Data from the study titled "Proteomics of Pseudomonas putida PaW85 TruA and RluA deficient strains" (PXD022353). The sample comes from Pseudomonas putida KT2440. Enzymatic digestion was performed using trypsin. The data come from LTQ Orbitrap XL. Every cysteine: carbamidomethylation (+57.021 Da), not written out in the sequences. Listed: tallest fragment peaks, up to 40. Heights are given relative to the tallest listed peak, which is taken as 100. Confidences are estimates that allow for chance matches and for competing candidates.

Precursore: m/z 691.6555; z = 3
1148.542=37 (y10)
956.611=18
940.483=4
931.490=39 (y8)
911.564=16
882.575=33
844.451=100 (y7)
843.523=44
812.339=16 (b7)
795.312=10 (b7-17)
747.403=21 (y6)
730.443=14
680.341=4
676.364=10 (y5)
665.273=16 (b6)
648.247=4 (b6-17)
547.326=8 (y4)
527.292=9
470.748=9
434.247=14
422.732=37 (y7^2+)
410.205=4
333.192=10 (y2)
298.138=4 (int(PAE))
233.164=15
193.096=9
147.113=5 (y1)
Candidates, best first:
- FTNACAFLGCSPAELTWK 99%
Modifications: only the fixed ones
Molecular formula: C93H137N23O27S2
Monoisotopic mass: 2071.9496 Da
Error: -2.4 ppm
Share of listed intensity explained: 62%
Bonds covered: 10 of 17
Protein: L-threonine aldolase (ltaE, Q88R13)
Precursor neutral mass: 2071.945 Da
Order not fixed by the main ion series: F1-A6, G9-C10, L15-T16